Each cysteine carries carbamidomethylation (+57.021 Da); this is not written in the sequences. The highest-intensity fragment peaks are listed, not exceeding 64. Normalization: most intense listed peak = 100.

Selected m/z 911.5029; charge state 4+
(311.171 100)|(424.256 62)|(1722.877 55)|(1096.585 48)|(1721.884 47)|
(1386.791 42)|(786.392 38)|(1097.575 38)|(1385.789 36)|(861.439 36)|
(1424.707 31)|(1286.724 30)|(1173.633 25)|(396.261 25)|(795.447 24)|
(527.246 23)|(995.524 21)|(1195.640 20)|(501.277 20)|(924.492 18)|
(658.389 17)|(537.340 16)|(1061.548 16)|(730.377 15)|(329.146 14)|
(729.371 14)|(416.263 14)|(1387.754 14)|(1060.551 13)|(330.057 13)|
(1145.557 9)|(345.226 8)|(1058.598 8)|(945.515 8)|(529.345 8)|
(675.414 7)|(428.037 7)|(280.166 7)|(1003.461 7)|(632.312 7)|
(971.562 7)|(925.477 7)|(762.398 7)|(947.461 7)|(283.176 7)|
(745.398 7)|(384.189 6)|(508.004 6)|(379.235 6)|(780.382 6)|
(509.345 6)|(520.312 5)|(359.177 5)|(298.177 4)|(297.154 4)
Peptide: DISPQAPTHILIVPNVLIPTVNDVTAEHELALGR
Confidence: secure, 99%
Chemical formula: C163H268N44O50; Calculated mass: 3641.9781 Da; Mass error: +1.2 ppm; Cleavages seen: 17 of 33; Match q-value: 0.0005; Organism: Klebsiella pneumoniae; Measured neutral mass: 3641.982 Da
Peaks accounted for:
311.17 → VPN internal
424.26 → IVPN internal
1722.88 → y16 isotope
1096.59 → y10
1721.88 → y16
1386.79 → b13 isotope
1385.79 → b13
861.44 → y16++
1424.71 → y13
1286.72 → b12
1173.63 → b11
795.45 → y7
527.25 → PTVND internal
995.52 → y9
1195.64 → y11
924.49 → y8
658.39 → y6
537.34 → PNVLI internal
1061.55 → b10 isotope
329.15 → VND internal
416.26 → y4
1060.55 → b10
345.23 → y3
529.35 → y5
280.17 → ISP-H2O internal
632.31 → PQAPTH internal
762.40 → y14++
947.46 → b9
384.19 → SPQA internal
298.18 → ISP internal
297.15 → PQA internal
Further peaks fit a co-eluting peptide: NMITGAAQMDGAILVVAATDGPMPQTR (3+, m/z 910.45): b3 359.18, y4 501.28, y6 729.37, y7 786.39

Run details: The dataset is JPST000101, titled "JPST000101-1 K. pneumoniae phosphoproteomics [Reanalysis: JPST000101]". The sample was obtained from Klebsiella pneumoniae. Experimental condition: extract: phosphopeptide enrichment. The digestion used trypsin. The data come from TripleTOF 5600.